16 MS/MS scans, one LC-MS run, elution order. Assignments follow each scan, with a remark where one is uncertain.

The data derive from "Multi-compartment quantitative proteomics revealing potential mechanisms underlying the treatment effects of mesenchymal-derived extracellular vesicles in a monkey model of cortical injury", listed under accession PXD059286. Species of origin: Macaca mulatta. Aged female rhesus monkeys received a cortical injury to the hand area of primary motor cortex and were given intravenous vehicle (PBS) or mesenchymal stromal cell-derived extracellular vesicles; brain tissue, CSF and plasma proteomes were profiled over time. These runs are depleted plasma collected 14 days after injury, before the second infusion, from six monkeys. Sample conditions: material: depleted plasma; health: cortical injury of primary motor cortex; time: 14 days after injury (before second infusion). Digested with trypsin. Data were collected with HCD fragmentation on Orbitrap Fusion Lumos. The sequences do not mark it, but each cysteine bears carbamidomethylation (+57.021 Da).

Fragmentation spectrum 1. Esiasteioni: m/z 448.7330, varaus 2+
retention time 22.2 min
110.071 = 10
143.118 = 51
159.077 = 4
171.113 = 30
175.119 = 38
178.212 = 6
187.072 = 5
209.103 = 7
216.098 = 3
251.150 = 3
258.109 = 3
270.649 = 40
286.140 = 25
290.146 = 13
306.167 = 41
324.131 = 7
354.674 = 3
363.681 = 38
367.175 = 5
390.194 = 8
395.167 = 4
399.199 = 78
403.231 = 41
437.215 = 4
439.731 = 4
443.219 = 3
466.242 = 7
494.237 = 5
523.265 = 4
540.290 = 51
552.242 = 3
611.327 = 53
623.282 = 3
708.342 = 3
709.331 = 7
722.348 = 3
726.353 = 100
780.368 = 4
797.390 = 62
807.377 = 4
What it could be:
#1 VADAHLDR (99%)
Formula: C37H61N13O13 | Precursor error: +0.3 ppm | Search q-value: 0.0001 | Observed mass: 895.451 Da | Residues the ladder does not order: none
Identified fragments:
| m/z | ion |
|---|---|
| 175.119 | y1 |
| 290.146 | y2 |
| 403.231 | y3 |
| 540.290 | y4 |
| 270.649 | y4^2+ |
| 611.327 | y5 |
| 306.167 | y5^2+ |
| 726.353 | y6 |
| 363.681 | y6^2+ |
| 797.390 | y7 |
| 399.199 | y7^2+ |
| 171.113 | b2 |
| 286.140 | b3 |
| 494.237 | b5 |
| 722.348 | b7 |
| 523.265 | y4-NH3 |
| 708.342 | y6-H2O |
| 709.331 | y6-NH3 |
| 354.674 | y6-H2O^2+ |
| 780.368 | y7-NH3 |
| 390.194 | y7-H2O^2+ |
| 143.118 | a2 |
| 466.242 | a5 |
| 439.731 | p-H2O^2+ |
| 159.077 | AD-CO internal |
| 187.072 | AD internal |
| 209.103 | AH internal |
| 251.150 | HL internal |
| 258.109 | ADA internal |
| 324.131 | DAH internal |
| 395.167 | ADAH internal |
| 437.215 | DAHL internal |
| 110.071 | imm. H |

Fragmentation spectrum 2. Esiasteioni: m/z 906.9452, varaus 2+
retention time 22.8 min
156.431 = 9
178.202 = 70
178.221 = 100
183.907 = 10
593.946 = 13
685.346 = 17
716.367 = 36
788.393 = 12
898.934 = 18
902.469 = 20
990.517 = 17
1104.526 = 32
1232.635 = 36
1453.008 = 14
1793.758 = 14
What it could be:
#1 DSLQHKDSSVPNTGTAR (90%)
Formula: C73H121N25O29 | Precursor error: -0.2 ppm | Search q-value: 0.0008 | Observed mass: 1811.876 Da | Residues the ladder does not order: D1-Q4, D7-S8, S9-V10, P11-R17
Identified fragments:
| m/z | ion |
|---|---|
| 716.367 | y7 |
| 902.469 | y9 |
| 1104.526 | y11 |
| 1232.635 | y12 |
| 685.346 | y13^2+ |

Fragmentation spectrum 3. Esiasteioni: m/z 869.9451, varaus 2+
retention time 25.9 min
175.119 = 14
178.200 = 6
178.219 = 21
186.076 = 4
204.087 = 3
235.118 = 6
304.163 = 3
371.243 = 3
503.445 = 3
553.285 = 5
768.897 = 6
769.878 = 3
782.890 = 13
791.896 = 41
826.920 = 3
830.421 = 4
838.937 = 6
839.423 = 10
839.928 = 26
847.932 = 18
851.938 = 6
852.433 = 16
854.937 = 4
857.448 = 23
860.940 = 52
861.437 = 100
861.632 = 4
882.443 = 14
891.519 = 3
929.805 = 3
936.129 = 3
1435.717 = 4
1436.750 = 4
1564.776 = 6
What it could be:
#1 TLRVQGSDYSATRER (90%)
Formula: C71H119N25O26 | Precursor error: -0.1 ppm | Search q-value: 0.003 | Observed mass: 1737.876 Da | Residues the ladder does not order: T1-R3, V4-D8, Y9-R13
Identified fragments:
| m/z | ion |
|---|---|
| 175.119 | y1 |
| 304.163 | y2 |
| 882.443 | y7 |
| 371.243 | b3 |
| 857.448 | b8 |
| 1435.717 | b13 |
| 1564.776 | b14 |
| 782.890 | b14^2+ |
| 860.940 | p-H2O^2+ |
| 861.437 | p-NH3^2+ |

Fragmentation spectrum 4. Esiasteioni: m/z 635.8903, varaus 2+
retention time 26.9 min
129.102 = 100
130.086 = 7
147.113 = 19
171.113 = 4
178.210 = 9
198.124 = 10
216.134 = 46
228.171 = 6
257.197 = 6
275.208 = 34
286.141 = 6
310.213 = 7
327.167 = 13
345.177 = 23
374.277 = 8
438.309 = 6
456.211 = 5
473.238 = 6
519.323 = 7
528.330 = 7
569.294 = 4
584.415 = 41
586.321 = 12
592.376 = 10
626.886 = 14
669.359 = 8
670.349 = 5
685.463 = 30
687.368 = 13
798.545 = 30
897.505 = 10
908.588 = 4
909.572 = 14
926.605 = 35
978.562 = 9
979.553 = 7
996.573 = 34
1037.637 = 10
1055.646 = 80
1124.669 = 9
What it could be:
#1 SKEQLTPLVKK (99%)
Formula: C57H103N15O17 | Precursor error: +0.3 ppm | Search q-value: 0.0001 | Observed mass: 1269.766 Da | Residues the ladder does not order: P7-L8
Identified fragments:
| m/z | ion |
|---|---|
| 147.113 | y1 |
| 275.208 | y2 |
| 374.277 | y3 |
| 584.415 | y5 |
| 685.463 | y6 |
| 798.545 | y7 |
| 926.605 | y8 |
| 1055.646 | y9 |
| 528.330 | y9^2+ |
| 592.376 | y10^2+ |
| 216.134 | b2 |
| 345.177 | b3 |
| 473.238 | b4 |
| 586.321 | b5 |
| 687.368 | b6 |
| 897.505 | b8 |
| 996.573 | b9 |
| 1124.669 | b10 |
| 129.102 | y1-H2O |
| 130.086 | y1-NH3 |
| 257.197 | y2-H2O |
| 908.588 | y8-H2O |
| 909.572 | y8-NH3 |
| 1037.637 | y9-H2O |
| 519.323 | y9-H2O^2+ |
| 198.124 | b2-H2O |
| 327.167 | b3-H2O |
| 456.211 | b4-NH3 |
| 569.294 | b5-NH3 |
| 669.359 | b6-H2O |
| 978.562 | b9-H2O |
| 979.553 | b9-NH3 |
| 626.886 | p-H2O^2+ |
| 228.171 | VK internal |
| 310.213 | PLV internal |
| 438.309 | PLVK internal |

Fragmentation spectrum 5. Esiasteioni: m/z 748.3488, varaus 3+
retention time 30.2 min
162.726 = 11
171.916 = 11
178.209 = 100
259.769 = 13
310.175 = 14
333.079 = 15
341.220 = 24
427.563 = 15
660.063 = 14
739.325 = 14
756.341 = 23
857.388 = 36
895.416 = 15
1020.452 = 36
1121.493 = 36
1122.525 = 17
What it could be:
#1 KDSYKSGEQVTYTCATNYK (90%)
Formula: C96H147N25O35S | Precursor error: +1.5 ppm | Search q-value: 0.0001 | Observed mass: 2242.025 Da | Residues the ladder does not order: K1-G7, Q9-V10, C14-N17, Y18-K19
Identified fragments:
| m/z | ion |
|---|---|
| 310.175 | y2 |
| 756.341 | y6 |
| 857.388 | y7 |
| 1020.452 | y8 |
| 1121.493 | y9 |
| 739.325 | y12^2+ |
| 895.416 | b8 |
| 1122.525 | b10 |

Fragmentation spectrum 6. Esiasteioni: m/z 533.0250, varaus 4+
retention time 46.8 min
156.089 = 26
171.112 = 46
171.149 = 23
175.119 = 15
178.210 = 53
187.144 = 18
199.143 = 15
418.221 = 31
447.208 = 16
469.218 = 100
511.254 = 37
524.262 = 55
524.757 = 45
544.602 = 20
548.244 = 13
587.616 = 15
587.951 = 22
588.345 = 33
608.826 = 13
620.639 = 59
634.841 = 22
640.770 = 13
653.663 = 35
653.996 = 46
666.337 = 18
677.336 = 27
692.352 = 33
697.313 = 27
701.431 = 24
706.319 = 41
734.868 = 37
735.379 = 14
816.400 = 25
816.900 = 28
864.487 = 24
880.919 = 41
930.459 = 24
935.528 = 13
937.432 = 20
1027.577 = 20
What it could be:
#1 VAVVEYHDGSHAYIGLKDR (99%)
Formula: C95H145N27O29 | Precursor error: +0.3 ppm | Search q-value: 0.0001 | Observed mass: 2128.071 Da | Residues the ladder does not order: G9-H11, G15-D18
Identified fragments:
| m/z | ion |
|---|---|
| 175.119 | y1 |
| 588.345 | y5 |
| 701.431 | y6 |
| 864.487 | y7 |
| 935.528 | y8 |
| 608.826 | y11^2+ |
| 666.337 | y12^2+ |
| 734.868 | y13^2+ |
| 816.400 | y14^2+ |
| 544.602 | y14^3+ |
| 880.919 | y15^2+ |
| 587.616 | y15^3+ |
| 930.459 | y16^2+ |
| 620.639 | y16^3+ |
| 653.663 | y17^3+ |
| 677.336 | y18^3+ |
| 171.112 | b2 |
| 587.951 | y15^3+ isotope |
| 653.996 | y17^3+ isotope |
| 816.900 | y14^2+ isotope |

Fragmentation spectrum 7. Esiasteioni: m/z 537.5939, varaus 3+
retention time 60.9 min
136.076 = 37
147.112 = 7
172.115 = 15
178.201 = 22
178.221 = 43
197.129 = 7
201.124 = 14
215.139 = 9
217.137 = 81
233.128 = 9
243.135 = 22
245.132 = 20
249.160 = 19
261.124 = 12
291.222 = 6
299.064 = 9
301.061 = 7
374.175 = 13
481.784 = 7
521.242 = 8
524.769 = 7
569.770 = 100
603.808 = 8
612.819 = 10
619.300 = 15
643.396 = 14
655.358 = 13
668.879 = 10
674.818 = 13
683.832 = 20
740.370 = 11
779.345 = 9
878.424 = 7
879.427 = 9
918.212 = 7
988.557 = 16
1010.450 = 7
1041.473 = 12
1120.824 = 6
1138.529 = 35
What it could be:
#1 MLEVPYVDRNSCK (99%)
Formula: C68H111N19O22S2 | Precursor error: +0.4 ppm | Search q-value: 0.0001 | Observed mass: 1609.760 Da | Residues the ladder does not order: D8-C12
Identified fragments:
| m/z | ion |
|---|---|
| 147.112 | y1 |
| 779.345 | y6 |
| 878.424 | y7 |
| 1041.473 | y8 |
| 521.242 | y8^2+ |
| 1138.529 | y9 |
| 569.770 | y9^2+ |
| 619.300 | y10^2+ |
| 683.832 | y11^2+ |
| 740.370 | y12^2+ |
| 245.132 | b2 |
| 374.175 | b3 |
| 674.818 | y11-H2O^2+ |
| 217.137 | a2 |
| 197.129 | VP internal |
| 215.139 | LE-CO internal |
| 233.128 | PY-CO internal |
| 243.135 | LE internal |
| 261.124 | PY internal |
| 136.076 | imm. Y |

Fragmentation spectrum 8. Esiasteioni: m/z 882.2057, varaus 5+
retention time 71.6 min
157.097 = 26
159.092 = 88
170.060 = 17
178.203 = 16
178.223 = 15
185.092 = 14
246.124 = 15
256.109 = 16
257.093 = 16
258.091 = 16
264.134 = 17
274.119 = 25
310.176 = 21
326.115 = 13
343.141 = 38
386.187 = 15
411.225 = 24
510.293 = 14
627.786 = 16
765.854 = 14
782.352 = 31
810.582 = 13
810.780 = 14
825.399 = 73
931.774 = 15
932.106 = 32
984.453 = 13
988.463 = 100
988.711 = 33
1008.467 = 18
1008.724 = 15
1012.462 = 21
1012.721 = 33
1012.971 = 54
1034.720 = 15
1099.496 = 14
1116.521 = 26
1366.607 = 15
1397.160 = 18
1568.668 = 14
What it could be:
#1 WSSPPQCEGLPCKSPPEISHGVVAHTSDSYQYGEEVTYK (90%)
Formula: C193H284N50O65S2 | Precursor error: +0.6 ppm | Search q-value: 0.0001 | Observed mass: 4405.992 Da | Residues the ladder does not order: W1-S2, S3-S14, P15-T26, S27-D28, S29-Y30, G33-E35, Y38-K39
Identified fragments:
| m/z | ion |
|---|---|
| 310.176 | y2 |
| 411.225 | y3 |
| 510.293 | y4 |
| 825.399 | y7 |
| 988.463 | y8 |
| 1116.521 | y9 |
| 1366.607 | y11 |
| 1568.668 | y13 |
| 1397.160 | y25^2+ |
| 931.774 | y25^3+ |
| 274.119 | b2 |
| 1099.496 | y9-NH3 |
| 256.109 | b2-H2O |
| 343.141 | b3-H2O |
| 246.124 | a2 |
| 157.097 | GV internal |
| 185.092 | SP internal |
| 258.091 | PC internal |
| 386.187 | PCK internal |
| 159.092 | imm. W |
| 932.106 | y25^3+ isotope |

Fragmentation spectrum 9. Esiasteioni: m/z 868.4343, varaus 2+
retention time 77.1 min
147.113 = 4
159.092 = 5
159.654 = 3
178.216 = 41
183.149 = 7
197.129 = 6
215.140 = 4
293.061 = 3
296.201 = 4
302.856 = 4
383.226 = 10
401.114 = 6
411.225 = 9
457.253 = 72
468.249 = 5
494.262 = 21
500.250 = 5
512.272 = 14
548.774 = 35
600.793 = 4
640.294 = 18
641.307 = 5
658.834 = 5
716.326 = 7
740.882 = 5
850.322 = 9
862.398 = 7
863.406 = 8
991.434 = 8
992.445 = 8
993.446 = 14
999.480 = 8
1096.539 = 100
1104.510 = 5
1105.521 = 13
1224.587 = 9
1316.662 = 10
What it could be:
#1 (-17.03)-QSVLTQPPSVSGDPGQR (90%)
Formula: C73H118N22O27 | Precursor error: +0.2 ppm | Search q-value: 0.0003 | Observed mass: 1734.854 Da | Residues the ladder does not order: Q1-L4, P8-V10, S11-D13, P14-R17
Identified fragments:
| m/z | ion |
|---|---|
| 457.253 | y4 |
| 716.326 | y7 |
| 999.480 | y10 |
| 500.250 | y10^2+ |
| 1096.539 | y11 |
| 548.774 | y11^2+ |
| 1224.587 | y12 |
| 411.225 | b4 |
| 512.272 | b5 |
| 494.262 | b5-H2O |
| 383.226 | a4 |
| 197.129 | LT-H2O internal |
| 215.140 | LT internal |
| 468.249 | PPSVS internal |

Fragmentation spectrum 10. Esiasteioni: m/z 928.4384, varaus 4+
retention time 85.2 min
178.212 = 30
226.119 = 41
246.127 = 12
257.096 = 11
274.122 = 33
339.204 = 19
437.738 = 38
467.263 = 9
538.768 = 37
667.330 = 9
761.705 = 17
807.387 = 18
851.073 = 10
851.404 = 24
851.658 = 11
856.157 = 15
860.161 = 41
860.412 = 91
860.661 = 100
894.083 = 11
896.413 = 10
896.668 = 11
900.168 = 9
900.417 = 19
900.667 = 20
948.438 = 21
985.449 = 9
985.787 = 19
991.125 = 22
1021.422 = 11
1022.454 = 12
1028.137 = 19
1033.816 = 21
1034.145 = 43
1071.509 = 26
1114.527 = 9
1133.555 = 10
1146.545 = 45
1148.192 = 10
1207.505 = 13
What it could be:
#1 ICPQLQQYEMHGPEGLRVGYYDSDVMGRGQAR (90%)
Formula: C158H244N48O50S3 | Precursor error: +1.5 ppm | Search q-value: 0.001 | Observed mass: 3709.724 Da | Residues the ladder does not order: P3-Q4, G12-E14, G15-D22, S23-D24, V25-R32
Identified fragments:
| m/z | ion |
|---|---|
| 437.738 | y8^2+ |
| 538.768 | y10^2+ |
| 667.330 | y18^3+ |
| 761.705 | y21^3+ |
| 807.387 | y22^3+ |
| 851.073 | y23^3+ |
| 894.083 | y24^3+ |
| 948.438 | y25^3+ |
| 991.125 | y26^3+ |
| 1033.816 | y27^3+ |
| 1071.509 | y28^3+ |
| 1146.545 | y30^3+ |
| 860.161 | y30^4+ |
| 900.168 | y31^4+ |
| 274.122 | b2 |
| 851.404 | b7-NH3 |
| 246.127 | a2 |
| 339.204 | PQL internal |
| 467.263 | PQLQ internal |
| 860.412 | y30^4+ isotope |
| 860.661 | y30^4+ 2nd isotope |
| 900.417 | y31^4+ isotope |
| 900.667 | y31^4+ 2nd isotope |
| 1034.145 | y27^3+ isotope |

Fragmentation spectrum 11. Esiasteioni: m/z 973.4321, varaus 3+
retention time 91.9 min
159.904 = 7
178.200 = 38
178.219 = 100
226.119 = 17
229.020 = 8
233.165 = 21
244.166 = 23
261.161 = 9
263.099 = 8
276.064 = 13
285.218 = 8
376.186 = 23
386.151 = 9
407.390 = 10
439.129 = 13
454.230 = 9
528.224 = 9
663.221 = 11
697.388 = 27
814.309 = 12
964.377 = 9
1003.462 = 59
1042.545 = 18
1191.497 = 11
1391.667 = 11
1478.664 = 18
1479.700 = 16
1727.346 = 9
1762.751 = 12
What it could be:
#1 LFDYCDVPQCAASSFDCGKPQVEPK (90%)
Formula: C126H188N32O42S3 | Precursor error: +0.8 ppm | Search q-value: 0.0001 | Observed mass: 2917.274 Da | Residues the ladder does not order: L1-F2, Y4-D6, P8-S13, S14-D16, C17-K19, P20-E23, P24-K25
Identified fragments:
| m/z | ion |
|---|---|
| 244.166 | y2 |
| 697.388 | y6 |
| 1042.545 | y9 |
| 1391.667 | y12 |
| 1003.462 | y18^2+ |
| 261.161 | b2 |
| 376.186 | b3 |
| 814.309 | b6 |
| 233.165 | a2 |
| 386.151 | PQC internal |
| 439.129 | DYC internal |
| 454.230 | PQVE internal |
| 528.224 | PQCAA internal |

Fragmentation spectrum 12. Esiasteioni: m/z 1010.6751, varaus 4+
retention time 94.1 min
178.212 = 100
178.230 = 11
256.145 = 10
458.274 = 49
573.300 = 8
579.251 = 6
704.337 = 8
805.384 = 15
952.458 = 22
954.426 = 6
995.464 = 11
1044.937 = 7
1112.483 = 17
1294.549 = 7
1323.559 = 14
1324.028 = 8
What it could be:
#1 TPENHPNDDLTM(+15.99)NYCRNPDADTGPWCFTMDPSVR (90%)
Formula: C168H247N49O60S4 | Precursor error: +1.2 ppm | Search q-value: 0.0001 | Observed mass: 4038.671 Da | Residues the ladder does not order: T1-H5, P6-N17, P18-T22, G23-W25, P31-R34
Identified fragments:
| m/z | ion |
|---|---|
| 458.274 | y4 |
| 573.300 | y5 |
| 704.337 | y6 |
| 805.384 | y7 |
| 952.458 | y8 |
| 1112.483 | y9 |
| 579.251 | b5 |
| 1044.937 | b17^2+ |
| 1294.549 | b22^2+ |

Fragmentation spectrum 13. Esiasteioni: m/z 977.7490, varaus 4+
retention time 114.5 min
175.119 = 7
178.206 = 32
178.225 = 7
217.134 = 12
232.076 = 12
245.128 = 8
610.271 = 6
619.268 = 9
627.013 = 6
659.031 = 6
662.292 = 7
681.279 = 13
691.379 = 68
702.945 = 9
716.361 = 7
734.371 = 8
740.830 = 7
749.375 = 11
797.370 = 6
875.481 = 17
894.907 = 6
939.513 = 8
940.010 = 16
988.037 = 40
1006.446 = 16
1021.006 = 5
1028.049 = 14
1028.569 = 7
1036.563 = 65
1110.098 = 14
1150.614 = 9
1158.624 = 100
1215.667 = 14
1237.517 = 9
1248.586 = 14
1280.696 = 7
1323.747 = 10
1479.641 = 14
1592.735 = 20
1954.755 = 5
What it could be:
#1 ACPSHQPDISSGLELPFPPGAPTLDNIKNICHLRR (90%)
Formula: C170H271N51O51S2 | Precursor error: +1.2 ppm | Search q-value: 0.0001 | Observed mass: 3906.967 Da | Residues the ladder does not order: A1-C2, P3-Q6, P7-I9, S10-G12, L13-E14, G20-A21, P22-D25, N26-R34
Identified fragments:
| m/z | ion |
|---|---|
| 175.119 | y1 |
| 1323.747 | y10 |
| 875.481 | y14^2+ |
| 939.513 | y16^2+ |
| 988.037 | y17^2+ |
| 659.031 | y17^3+ |
| 1036.563 | y18^2+ |
| 691.379 | y18^3+ |
| 1110.098 | y19^2+ |
| 1158.624 | y20^2+ |
| 232.076 | b2 |
| 681.279 | b6 |
| 1006.446 | b9 |
| 1237.517 | b12 |
| 619.268 | b12^2+ |
| 1479.641 | b14 |
| 1592.735 | b15 |
| 1028.049 | y18-NH3^2+ |
| 217.134 | PF-CO internal |
| 245.128 | PF internal |
| 662.292 | PSHQPD internal |
| 940.010 | y16^2+ isotope |

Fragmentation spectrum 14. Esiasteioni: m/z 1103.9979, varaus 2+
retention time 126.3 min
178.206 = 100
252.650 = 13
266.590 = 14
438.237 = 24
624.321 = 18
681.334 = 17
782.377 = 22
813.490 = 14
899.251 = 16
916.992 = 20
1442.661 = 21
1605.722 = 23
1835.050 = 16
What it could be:
#1 GDTNTIYTNCWVTGWGFSK (90%)
Formula: C99H139N25O31S | Precursor error: +1.0 ppm | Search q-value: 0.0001 | Observed mass: 2205.981 Da | Residues the ladder does not order: G1-I6, T8-V12, G16-K19
Identified fragments:
| m/z | ion |
|---|---|
| 438.237 | y4 |
| 624.321 | y5 |
| 681.334 | y6 |
| 782.377 | y7 |
| 1442.661 | y12 |
| 1605.722 | y13 |

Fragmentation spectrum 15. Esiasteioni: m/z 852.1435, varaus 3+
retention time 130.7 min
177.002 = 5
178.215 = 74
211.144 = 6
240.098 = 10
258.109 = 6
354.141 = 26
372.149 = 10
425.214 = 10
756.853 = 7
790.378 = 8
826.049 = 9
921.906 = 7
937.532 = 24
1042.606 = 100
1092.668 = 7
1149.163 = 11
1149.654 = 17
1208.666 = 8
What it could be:
#1 EQNVPLPVLAERPPNVSVFVPPR (60%)
Observed mass: 2553.409 Da
Identified fragments:
| m/z | ion |
|---|---|
| 1208.666 | y11 |
| 937.532 | y17^2+ |
| 1042.606 | y19^2+ |
| 1149.163 | y21^2+ |
| 258.109 | b2 |
| 372.149 | b3 |
| 240.098 | b2-H2O |
| 354.141 | b3-H2O |
| 211.144 | PL internal |
| 1149.654 | y21^2+ isotope |

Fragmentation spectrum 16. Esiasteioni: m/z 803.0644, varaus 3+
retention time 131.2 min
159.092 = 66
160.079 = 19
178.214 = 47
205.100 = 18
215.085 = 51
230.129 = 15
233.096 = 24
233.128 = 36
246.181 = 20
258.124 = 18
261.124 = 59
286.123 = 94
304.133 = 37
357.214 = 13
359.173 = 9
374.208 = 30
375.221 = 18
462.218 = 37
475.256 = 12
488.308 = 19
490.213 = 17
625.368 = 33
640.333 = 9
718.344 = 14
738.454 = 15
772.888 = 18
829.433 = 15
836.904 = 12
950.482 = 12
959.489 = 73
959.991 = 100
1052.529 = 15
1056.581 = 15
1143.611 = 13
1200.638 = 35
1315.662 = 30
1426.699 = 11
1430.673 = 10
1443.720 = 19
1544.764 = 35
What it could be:
#1 MTAWPYLTQDGSGNFLHIEVK (99%)
Formula: C110H163N27O32S | Precursor error: +1.5 ppm | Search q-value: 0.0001 | Observed mass: 2406.171 Da | Residues the ladder does not order: M1-T2, P5-Y6, G13-F15, V20-K21
Identified fragments:
| m/z | ion |
|---|---|
| 246.181 | y2 |
| 375.221 | y3 |
| 488.308 | y4 |
| 625.368 | y5 |
| 738.454 | y6 |
| 1056.581 | y9 |
| 1143.611 | y10 |
| 1200.638 | y11 |
| 1315.662 | y12 |
| 1443.720 | y13 |
| 1544.764 | y14 |
| 772.888 | y14^2+ |
| 829.433 | y15^2+ |
| 959.489 | y17^2+ |
| 1052.529 | y18^2+ |
| 233.096 | b2 |
| 304.133 | b3 |
| 490.213 | b4 |
| 357.214 | y3-H2O |
| 1426.699 | y13-NH3 |
| 950.482 | y17-H2O^2+ |
| 215.085 | b2-H2O |
| 286.123 | b3-H2O |
| 205.100 | a2 |
| 462.218 | a4 |
| 230.129 | AW-CO internal |
| 233.128 | PY-CO internal |
| 258.124 | AW internal |
| 261.124 | PY internal |
| 359.173 | TAW internal |
| 374.208 | PYL internal |
| 475.256 | PYLT internal |
| 718.344 | PYLTQD internal |
| 159.092 | imm. W |
| 959.991 | y17^2+ isotope |